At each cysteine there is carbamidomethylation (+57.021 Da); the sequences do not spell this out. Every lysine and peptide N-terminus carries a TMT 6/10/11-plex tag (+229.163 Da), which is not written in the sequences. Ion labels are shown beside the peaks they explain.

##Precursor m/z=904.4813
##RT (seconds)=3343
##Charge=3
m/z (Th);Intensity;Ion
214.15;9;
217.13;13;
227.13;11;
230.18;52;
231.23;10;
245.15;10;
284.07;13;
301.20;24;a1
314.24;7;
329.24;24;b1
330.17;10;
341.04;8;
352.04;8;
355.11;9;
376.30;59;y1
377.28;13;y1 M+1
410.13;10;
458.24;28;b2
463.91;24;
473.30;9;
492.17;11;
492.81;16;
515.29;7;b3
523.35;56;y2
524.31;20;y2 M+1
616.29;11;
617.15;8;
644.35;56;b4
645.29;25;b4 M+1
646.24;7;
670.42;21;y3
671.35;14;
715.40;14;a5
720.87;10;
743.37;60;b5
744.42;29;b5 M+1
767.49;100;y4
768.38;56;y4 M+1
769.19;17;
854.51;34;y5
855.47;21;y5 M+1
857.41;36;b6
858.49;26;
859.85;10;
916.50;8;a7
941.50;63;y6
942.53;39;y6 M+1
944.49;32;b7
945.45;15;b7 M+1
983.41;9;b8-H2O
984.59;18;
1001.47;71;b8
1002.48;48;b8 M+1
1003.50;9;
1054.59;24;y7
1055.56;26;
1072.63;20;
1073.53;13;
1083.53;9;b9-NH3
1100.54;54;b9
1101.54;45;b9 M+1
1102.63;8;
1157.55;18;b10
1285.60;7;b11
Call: VEGEVNSGVGQDGSLLSSPFFK (prob. 99%)
Chemical formula: C115[13C]8H193N27[15N]2O39
Precursor error: +0.0 ppm
Bonds covered: 18 of 21
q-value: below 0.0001
Neutral mass: 2710.422 Da
Residues the ladder does not order: D12-L15

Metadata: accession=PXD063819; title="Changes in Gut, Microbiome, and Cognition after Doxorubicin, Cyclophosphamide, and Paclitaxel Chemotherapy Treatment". Organism(s): Mus musculus. Digest: trypsin. MS/MS acquired on Orbitrap Eclipse. Low-resolution MS/MS; allow 0.5 m/z on fragment masses.